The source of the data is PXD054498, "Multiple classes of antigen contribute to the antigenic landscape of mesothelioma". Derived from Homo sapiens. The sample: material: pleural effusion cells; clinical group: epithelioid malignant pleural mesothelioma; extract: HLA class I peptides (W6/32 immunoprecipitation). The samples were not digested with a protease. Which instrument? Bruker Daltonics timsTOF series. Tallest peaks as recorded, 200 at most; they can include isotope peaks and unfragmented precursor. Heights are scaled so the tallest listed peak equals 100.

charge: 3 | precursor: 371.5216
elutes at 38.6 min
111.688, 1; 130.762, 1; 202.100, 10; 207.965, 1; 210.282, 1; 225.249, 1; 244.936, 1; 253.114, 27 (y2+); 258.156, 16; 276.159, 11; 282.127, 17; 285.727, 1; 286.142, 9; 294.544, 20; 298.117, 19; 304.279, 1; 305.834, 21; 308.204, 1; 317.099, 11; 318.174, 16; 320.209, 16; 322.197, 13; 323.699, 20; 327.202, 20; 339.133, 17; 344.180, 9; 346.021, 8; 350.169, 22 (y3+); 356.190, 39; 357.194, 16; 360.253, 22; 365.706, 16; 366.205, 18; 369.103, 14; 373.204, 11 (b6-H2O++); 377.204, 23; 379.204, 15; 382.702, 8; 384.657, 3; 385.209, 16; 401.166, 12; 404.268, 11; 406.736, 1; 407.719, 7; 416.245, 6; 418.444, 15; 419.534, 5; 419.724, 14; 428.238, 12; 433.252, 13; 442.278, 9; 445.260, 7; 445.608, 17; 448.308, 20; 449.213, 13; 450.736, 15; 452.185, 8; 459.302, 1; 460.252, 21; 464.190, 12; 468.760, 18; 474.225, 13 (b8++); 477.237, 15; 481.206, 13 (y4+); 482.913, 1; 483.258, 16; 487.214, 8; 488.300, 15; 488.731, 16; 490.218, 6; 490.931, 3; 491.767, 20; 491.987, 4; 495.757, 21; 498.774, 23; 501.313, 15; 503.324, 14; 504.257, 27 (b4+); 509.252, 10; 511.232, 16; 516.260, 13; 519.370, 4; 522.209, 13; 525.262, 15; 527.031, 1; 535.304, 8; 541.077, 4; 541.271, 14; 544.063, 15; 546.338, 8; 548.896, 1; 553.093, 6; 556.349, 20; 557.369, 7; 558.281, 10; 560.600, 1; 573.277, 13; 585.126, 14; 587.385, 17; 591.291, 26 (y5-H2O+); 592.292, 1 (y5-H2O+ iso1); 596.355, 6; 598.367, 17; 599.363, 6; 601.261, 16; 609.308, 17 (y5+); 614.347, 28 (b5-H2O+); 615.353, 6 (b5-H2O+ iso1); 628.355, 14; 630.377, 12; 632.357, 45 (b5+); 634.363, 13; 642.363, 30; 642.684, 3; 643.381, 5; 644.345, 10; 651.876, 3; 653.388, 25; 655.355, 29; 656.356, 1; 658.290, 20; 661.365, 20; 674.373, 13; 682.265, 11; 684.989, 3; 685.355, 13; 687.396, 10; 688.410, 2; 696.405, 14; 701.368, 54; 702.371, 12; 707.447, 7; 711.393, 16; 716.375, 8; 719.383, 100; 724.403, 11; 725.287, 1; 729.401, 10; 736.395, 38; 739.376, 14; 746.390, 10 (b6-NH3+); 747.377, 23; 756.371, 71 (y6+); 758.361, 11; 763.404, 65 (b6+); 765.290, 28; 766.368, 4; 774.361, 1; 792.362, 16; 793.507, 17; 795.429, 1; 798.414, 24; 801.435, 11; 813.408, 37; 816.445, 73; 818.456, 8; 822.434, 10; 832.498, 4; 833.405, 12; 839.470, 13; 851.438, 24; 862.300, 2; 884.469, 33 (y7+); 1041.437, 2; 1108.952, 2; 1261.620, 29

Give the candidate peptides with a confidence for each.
{"MPKFKMPSF": 0.99}

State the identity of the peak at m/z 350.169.
What appears at m/z 350.169 is y3+, namely the last 3 residues (PSF), charge 1+.

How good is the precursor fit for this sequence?
The theoretical value, m/z 371.5259, yields a relative error of -11.6 ppm.

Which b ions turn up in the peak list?
b4, b5, b6 and b8.